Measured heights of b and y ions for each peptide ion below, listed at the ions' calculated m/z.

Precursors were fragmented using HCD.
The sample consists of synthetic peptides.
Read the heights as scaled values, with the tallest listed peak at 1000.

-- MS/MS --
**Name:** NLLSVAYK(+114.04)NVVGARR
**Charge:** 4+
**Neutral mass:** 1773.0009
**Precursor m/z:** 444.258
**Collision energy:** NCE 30
(175.119 70) [y1] (228.134 100) [b2] (230.143 10) [y4++] (279.677 40) [y5++] (329.211 40) [y6++] (338.537 10) [y8+++] (341.218 40) [b3] (386.233 260) [y7++] (392.891 80) [y9+++] (416.570 110) [y10+++]
(449.593 50) [y11+++] (459.279 40) [y4] (478.604 40) [y12+++] (507.302 190) [y8++] (516.299 10) [y13+++] (558.347 20) [y5] (588.833 320) [y9++] (624.352 1000) [y10++] (673.886 300) [y11++] (717.402 560) [y12++]
(722.401 70) [b13++] (773.944 20) [y13++]

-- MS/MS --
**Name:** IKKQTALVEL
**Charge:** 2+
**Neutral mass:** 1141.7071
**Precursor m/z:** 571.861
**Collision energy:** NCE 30
(132.102 354) [y1] (242.186 271) [b2] (261.145 396) [y2] (335.716 42) [b6++] (360.213 188) [y3] (370.281 42) [b3] (392.258 271) [b7++] (441.792 458) [b8++] (473.297 62) [y4] (498.340 104) [b4]
(506.314 1000) [b9++] (515.319 250) [y9++] (599.388 83) [b5] (670.425 250) [b6] (783.509 521) [b7] (882.577 875) [b8] (901.535 250) [y8] (1011.620 271) [b9]

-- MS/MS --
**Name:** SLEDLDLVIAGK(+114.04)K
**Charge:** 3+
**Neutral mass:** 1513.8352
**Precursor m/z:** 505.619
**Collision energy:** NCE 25
(147.113 80) [y1] (201.123 240) [b2] (315.700 280) [y5++] (330.166 40) [b3] (365.235 40) [y6++] (389.251 60) [y2] (445.193 40) [b4] (446.272 500) [y3] (517.309 790) [y4] (558.277 80) [b5]
(593.346 100) [y10++] (630.393 1000) [y5] (657.867 210) [y11++] (673.304 190) [b6] (729.462 220) [y6] (786.388 390) [b7] (885.456 330) [b8] (957.573 50) [y8]

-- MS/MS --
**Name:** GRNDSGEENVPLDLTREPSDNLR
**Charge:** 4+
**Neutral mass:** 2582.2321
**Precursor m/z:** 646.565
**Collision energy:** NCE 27
(402.246 20) [y3] (423.173 20) [b8++] (480.194 70) [b9++] (509.270 220) [y13+++] (529.729 100) [b10++] (530.232 60) [b5] (544.278 30) [y9++] (587.253 20) [b6] (600.820 40) [y10++] (658.334 70) [y11++]
(714.876 80) [y12++] (716.296 40) [b7] (763.402 1000) [y13++] (812.936 30) [y14++] (845.338 50) [b8] (869.958 30) [y15++] (959.381 140) [b9] (1058.450 70) [b10]

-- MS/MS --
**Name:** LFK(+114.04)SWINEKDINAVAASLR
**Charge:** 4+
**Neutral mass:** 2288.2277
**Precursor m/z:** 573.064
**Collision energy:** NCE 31
(175.119 50) [y1] (259.158 30) [y5++] (261.160 30) [b2] (288.203 20) [y2] (308.692 10) [y6++] (375.235 130) [y3] (446.272 300) [y4] (503.298 70) [b3] (517.309 1000) [y5] (534.947 10) [b12+++]
(558.626 10) [b13+++] (590.330 20) [b4] (616.378 90) [y6] (687.415 30) [y7] (688.354 50) [b10++] (700.878 50) [y13++] (744.896 60) [b11++] (757.420 20) [y14++] (776.409 60) [b5] (801.458 20) [y8]
(801.917 140) [b12++] (837.436 210) [b13++] (886.970 10) [b14++] (889.493 50) [b6] (1132.579 10) [b8]

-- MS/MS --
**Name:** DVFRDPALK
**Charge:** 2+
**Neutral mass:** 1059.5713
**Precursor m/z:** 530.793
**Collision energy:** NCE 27
(147.113 200) [y1] (215.103 20) [b2] (260.197 130) [y2] (331.234 20) [y3] (365.680 20) [b6++] (401.198 20) [b7++] (423.745 30) [y7++] (428.287 1000) [y4] (473.279 110) [y8++] (518.272 50) [b4]
(633.299 840) [b5] (801.389 160) [b7] (846.483 30) [y7] (914.473 180) [b8]

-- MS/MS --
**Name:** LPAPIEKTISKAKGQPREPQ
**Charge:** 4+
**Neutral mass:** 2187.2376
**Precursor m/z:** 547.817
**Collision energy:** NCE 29
(147.076 211) [y1] (211.144 126) [b2] (244.129 42) [y2] (282.181 42) [b3] (313.666 11) [y5++] (379.234 11) [b4] (470.254 21) [y8++] (480.604 42) [y13+++] (505.773 42) [y9++] (566.316 32) [y15+++]
(569.820 21) [y10++] (604.011 42) [y16+++] (613.336 116) [y11++] (621.361 21) [b6] (626.326 95) [y5] (636.362 1000) [y17+++] (649.046 42) [b18+++] (660.041 411) [y18+++] (669.878 74) [y12++] (681.397 42) [b19+++]
(692.392 505) [y19+++] (720.402 137) [y13++] (754.384 21) [y6] (784.449 63) [y14++] (811.406 74) [y7] (848.971 53) [y15++] (905.513 21) [y16++] (939.501 21) [y8] (954.039 74) [y17++]